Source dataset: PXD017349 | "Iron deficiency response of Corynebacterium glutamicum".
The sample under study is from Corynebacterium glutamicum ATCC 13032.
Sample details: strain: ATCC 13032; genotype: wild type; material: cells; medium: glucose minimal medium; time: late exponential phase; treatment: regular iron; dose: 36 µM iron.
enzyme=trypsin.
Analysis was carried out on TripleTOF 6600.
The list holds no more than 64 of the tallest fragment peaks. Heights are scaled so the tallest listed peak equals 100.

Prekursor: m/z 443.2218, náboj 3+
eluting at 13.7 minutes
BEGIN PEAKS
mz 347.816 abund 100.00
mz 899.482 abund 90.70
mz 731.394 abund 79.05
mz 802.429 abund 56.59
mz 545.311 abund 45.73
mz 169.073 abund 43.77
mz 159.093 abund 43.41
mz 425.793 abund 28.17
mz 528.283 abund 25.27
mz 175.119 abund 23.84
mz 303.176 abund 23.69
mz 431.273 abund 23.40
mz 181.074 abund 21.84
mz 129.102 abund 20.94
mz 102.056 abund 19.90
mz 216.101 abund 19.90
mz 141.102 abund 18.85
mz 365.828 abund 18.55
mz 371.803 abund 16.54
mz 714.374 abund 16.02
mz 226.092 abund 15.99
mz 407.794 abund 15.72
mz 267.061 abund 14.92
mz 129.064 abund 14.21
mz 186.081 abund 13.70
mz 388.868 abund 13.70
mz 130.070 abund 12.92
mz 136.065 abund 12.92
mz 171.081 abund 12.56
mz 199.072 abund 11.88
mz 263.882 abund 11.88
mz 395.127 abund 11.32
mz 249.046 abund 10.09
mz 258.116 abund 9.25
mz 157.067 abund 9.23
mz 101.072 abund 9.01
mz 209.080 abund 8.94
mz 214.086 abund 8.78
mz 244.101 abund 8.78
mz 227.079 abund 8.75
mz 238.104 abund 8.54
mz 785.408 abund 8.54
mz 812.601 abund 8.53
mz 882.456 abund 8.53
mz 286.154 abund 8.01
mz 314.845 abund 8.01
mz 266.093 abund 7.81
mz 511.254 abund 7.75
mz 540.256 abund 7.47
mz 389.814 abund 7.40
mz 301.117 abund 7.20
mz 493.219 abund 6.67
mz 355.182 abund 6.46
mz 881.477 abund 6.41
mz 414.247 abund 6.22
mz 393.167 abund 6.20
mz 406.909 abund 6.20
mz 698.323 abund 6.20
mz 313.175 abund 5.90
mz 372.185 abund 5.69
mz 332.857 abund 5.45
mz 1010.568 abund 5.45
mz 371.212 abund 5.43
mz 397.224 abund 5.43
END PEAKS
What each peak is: 175.119: y1; 303.176: y2; 431.273: y3; 545.311: y4; 731.394: y5; 802.429: y6; 899.482: y7; 301.117: b3; 286.154: y2-17; 414.247: y3-17; 528.283: y4-17; 714.374: y5-17; 785.408: y6-17; 882.456: y7-17; 216.101: a2; 102.056: immonium E; 159.093: immonium W
Possible peptides:
1. NEGQPAWNKQR, probability 99%
Monoisotopic mass: 1326.6429 Da; Mass error: +0.5 ppm; Protein: 2-isopropylmalate synthase (leuA, P42455); Protein positions: 22-32; Precursor neutral mass: 1326.644 Da; Order taken from the database: N1-G3